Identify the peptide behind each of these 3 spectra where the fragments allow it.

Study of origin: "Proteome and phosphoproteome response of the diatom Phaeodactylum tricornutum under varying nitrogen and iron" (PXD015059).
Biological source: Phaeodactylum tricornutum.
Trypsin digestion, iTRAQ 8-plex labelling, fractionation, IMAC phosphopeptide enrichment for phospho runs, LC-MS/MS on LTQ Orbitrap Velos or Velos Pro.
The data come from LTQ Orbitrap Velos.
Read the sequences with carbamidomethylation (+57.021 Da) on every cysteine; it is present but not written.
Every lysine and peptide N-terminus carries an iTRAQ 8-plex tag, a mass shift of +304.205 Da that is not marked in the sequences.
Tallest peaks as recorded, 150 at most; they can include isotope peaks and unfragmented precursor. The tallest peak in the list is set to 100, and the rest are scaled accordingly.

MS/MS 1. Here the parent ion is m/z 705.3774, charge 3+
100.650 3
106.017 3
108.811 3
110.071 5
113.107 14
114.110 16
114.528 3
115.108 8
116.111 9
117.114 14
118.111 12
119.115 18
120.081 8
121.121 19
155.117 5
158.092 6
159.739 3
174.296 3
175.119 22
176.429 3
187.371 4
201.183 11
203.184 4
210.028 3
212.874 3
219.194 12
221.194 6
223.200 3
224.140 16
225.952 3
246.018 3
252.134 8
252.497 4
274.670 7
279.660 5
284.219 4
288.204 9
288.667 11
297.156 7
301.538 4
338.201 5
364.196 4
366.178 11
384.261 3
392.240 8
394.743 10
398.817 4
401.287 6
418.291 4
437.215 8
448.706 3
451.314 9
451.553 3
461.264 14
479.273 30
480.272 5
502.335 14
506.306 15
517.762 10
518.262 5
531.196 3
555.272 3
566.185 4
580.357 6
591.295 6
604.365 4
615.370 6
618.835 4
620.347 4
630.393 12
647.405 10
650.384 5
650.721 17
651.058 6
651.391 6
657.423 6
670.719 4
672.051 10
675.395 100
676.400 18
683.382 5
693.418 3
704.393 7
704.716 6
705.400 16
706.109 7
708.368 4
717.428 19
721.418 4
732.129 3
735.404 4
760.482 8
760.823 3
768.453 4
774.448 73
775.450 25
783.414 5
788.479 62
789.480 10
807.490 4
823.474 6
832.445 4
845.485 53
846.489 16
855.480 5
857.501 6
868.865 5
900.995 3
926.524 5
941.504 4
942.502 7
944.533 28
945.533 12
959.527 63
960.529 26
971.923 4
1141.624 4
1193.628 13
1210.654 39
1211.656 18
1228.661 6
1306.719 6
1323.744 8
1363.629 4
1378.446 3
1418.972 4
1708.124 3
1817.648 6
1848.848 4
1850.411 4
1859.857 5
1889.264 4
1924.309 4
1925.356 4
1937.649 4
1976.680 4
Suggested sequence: SSPVLSS[+79.9663]LNAGSQTLLR
How sure: likely
Other candidates: SSPVLS[+79.9663]SLNAGSQTLLR - unlikely
The fragments leave the site open.
Ions assigned, taking the likeliest candidate: y1 at 175.119, y2 at 288.204, y3 at 401.287, y4 at 502.335, y5 at 630.393, y6 at 717.428, y7 at 774.448, y8 at 845.485, y9 at 959.527, b2 at 479.273, b4 at 675.395, b5 at 788.479, y1-NH3 at 158.092, y3-NH3 at 384.261, y9-NH3 at 942.502, y11-H3PO4 at 1141.624, y12-H3PO4 at 1228.661, b2-H2O at 461.264, b6-H2O at 857.501, b7-H3PO4 at 944.533, a4 at 647.405, a5 at 760.482, tag reporter at 113.107, tag reporter at 114.110, tag reporter at 115.108, tag reporter at 116.111, tag reporter at 117.114, tag reporter at 118.111, tag reporter at 119.115, tag reporter at 121.121, b2 isotope at 480.272, b4 isotope at 676.400, y7 isotope at 775.450, b5 isotope at 789.480, y8 isotope at 846.489, b7-H3PO4 isotope at 945.533, y9 isotope at 960.529

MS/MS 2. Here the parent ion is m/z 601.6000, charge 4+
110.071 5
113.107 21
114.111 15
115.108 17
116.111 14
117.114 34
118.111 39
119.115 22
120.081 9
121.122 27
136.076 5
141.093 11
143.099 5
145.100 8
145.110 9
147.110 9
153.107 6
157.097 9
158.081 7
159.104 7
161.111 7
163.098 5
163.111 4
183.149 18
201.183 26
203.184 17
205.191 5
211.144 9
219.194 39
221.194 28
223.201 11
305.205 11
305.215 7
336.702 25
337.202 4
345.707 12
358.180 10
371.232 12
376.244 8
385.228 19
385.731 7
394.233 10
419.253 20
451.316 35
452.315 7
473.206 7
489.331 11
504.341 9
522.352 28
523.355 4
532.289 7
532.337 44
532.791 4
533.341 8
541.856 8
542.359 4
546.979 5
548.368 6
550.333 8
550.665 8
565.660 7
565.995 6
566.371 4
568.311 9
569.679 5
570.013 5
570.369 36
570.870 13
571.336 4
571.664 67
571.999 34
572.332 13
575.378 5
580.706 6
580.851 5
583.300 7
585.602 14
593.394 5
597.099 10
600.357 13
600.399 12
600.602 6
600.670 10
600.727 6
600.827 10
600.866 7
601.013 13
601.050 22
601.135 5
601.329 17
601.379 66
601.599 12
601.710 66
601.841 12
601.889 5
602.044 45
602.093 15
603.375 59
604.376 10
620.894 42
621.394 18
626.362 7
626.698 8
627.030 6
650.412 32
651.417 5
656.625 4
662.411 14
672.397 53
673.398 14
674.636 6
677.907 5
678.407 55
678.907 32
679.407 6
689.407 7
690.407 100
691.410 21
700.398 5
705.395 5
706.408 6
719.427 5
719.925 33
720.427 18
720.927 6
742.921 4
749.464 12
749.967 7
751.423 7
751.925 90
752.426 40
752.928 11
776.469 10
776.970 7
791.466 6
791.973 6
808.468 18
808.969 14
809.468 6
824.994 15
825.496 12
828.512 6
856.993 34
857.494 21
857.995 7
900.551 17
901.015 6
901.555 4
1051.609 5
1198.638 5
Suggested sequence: GGLASPLM[+15.9949]DTGKGAAK as its M+1 isotope
How sure: confident
Order not shown by the fragments: G1-G2
Ions assigned: y1 at 451.316, y2 at 522.352, y3 at 593.394, y4 at 650.412, y5 2+ at 541.856, y6 2+ at 570.369, y7 2+ at 620.894, y8 2+ at 678.407, y9 2+ at 751.925, y10 2+ at 808.468, y11 2+ at 856.993, y11 3+ at 571.664, b2 at 419.253, b3 at 532.337, b4 at 603.375, b5 at 690.407, b7 at 900.551, y3-H2O at 575.378, y9-CH4SO 2+ at 719.925, y9-H2O 2+ at 742.921, y10-CH4SO 2+ at 776.469, y11-CH4SO 2+ at 824.994, b5-H2O at 672.397, a3 at 504.341, a5 at 662.411, p-NH3 4+ at 597.099, int(PL-CO) at 183.149, int(PL) at 211.144, int(PLM[+15.9949]) at 358.180, int(PLM[+15.9949]D) at 473.206, int(DTGK) at 706.408, intact tag at 305.215, tag reporter at 113.107, tag reporter at 114.111, tag reporter at 115.108, tag reporter at 116.111, tag reporter at 117.114, tag reporter at 118.111, tag reporter at 119.115, tag reporter at 121.122, y1 isotope at 452.315, y2 isotope at 523.355, b3 isotope at 533.341, y5 2+ isotope at 542.359, y6 2+ isotope at 570.870, y11 3+ isotope at 571.999, y11 3+ 2nd isotope at 572.332, b4 isotope at 604.376, y7 2+ isotope at 621.394, y4 isotope at 651.417, b5-H2O isotope at 673.398, y8 2+ isotope at 678.907, y8 2+ 2nd isotope at 679.407, b5 isotope at 691.410, y9-CH4SO 2+ isotope at 720.427, y9-CH4SO 2+ 2nd isotope at 720.927, y9 2+ isotope at 752.426, y9 2+ 2nd isotope at 752.928, y10-CH4SO 2+ isotope at 776.970, y10 2+ isotope at 808.969, y10 2+ 2nd isotope at 809.468, y11-CH4SO 2+ isotope at 825.496, y11 2+ isotope at 857.494, y11 2+ 2nd isotope at 857.995, b7 isotope at 901.555

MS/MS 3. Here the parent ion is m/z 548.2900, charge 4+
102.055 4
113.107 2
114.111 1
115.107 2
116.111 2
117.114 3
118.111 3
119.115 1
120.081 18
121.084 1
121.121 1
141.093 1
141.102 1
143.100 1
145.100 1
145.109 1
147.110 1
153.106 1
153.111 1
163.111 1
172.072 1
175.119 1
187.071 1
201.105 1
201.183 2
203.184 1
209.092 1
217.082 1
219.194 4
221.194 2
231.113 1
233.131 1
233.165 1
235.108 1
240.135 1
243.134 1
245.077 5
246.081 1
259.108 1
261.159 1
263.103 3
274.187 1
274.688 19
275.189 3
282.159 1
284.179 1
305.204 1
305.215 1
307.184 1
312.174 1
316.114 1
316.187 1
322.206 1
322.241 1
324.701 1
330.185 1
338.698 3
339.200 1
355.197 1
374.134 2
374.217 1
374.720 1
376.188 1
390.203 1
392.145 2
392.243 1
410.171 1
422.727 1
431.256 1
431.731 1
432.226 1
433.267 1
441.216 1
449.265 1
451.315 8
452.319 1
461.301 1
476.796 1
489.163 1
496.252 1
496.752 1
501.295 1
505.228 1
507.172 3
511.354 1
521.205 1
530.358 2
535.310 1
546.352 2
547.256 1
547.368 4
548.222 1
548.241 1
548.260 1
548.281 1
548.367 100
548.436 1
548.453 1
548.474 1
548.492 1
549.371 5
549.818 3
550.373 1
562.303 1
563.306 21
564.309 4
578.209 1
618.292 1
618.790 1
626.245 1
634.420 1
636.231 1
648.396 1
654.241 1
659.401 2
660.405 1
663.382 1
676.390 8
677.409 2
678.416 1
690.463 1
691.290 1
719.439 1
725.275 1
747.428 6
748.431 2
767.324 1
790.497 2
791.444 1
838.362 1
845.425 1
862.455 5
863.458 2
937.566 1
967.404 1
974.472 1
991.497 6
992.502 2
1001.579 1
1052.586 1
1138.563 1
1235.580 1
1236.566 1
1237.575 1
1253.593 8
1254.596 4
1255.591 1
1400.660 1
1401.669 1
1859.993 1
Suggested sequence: SGNLADEFDFLEPK
How sure: confident
Mass error: -7.1 ppm | Order not shown by the fragments: none
Ions assigned: y1 at 451.315, y2 2+ at 274.688, y3 at 677.409, y4 at 790.497, y5 at 937.566, y6 at 1052.586, b1 at 392.243, b2 at 449.265, b3 at 563.306, b4 at 676.390, b5 at 747.428, b6 at 862.455, b7 at 991.497, b8 at 1138.563, b9 at 1253.593, b10 at 1400.660, y2-H2O at 530.358, y3-H2O at 659.401, b2-H2O at 431.256, b6-NH3 at 845.425, b7-NH3 at 974.472, b9-H2O at 1235.580, b9-NH3 at 1236.566, a3 at 535.310, a4 at 648.396, a5 at 719.439, int(GN) at 172.072, int(AD) at 187.071, int(DE-CO) at 217.082, int(FL-CO) at 233.165, int(FD-CO) at 235.108, int(LE) at 243.134, int(DE) at 245.077, int(FL) at 261.159, int(FD) at 263.103, int(ADE) at 316.114, int(DEF-H2O) at 374.134, int(DFL) at 376.188, int(FLE) at 390.203, int(DEF) at 392.145, int(FDF) at 410.171, int(DFLE) at 505.228, int(DEFD) at 507.172, Imm-E at 102.055, intact tag at 305.215, tag reporter at 113.107, tag reporter at 114.111, tag reporter at 115.107, tag reporter at 116.111, tag reporter at 117.114, tag reporter at 118.111, tag reporter at 119.115, tag reporter at 121.121, int(DE) isotope at 246.081, y2 2+ isotope at 275.189, y1 isotope at 452.319, b3 isotope at 564.309, y3-H2O isotope at 660.405, y3 isotope at 678.416, b5 isotope at 748.431, b6 isotope at 863.458, b7 isotope at 992.502, b9-NH3 isotope at 1237.575, b9 isotope at 1254.596, b9 2nd isotope at 1255.591, b10 isotope at 1401.669